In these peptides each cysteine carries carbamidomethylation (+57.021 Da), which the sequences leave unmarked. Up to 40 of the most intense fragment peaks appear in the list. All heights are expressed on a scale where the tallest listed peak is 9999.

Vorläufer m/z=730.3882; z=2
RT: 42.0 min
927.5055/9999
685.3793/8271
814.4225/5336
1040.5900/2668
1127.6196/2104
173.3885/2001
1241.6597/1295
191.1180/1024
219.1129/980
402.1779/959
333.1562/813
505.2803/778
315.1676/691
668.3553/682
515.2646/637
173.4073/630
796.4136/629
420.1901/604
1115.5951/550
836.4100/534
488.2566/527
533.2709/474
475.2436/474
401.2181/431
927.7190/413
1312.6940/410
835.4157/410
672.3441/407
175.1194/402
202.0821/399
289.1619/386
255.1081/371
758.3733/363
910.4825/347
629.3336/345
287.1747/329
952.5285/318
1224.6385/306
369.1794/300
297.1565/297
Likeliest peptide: FANSILEPLWNR - weak / FANSLLEPLWNR - weak
Matched peaks under the best match: 175.1194 y1, 289.1619 y2, 475.2436 y3, 685.3793 y5, 814.4225 y6, 927.5055 y7, 1040.5900 y8, 1127.6196 y9, 1241.6597 y10, 1312.6940 y11, 219.1129 b2, 333.1562 b3, 420.1901 b4, 533.2709 b5, 668.3553 y5-NH3, 796.4136 y6-H2O, 910.4825 y7-NH3, 1224.6385 y10-NH3, 402.1779 b4-H2O, 515.2646 b5-H2O, 629.3336 b6-NH3, 758.3733 b7-NH3, 191.1180 a2, 505.2803 a5, 202.0821 int NS, 297.1565 int NSI-H2O, 315.1676 int NSI

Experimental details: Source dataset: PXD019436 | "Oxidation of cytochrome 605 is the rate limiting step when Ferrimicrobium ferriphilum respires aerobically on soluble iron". The sample under study is from Ferrimicrobium acidiphilum DSM 19497. Recorded for this sample: run type: fraction series; strain: DSM 19497; material: cells; fraction: basic reverse phase fraction 04. Digested with trypsin. Run on Orbitrap Fusion, fragmented with HCD.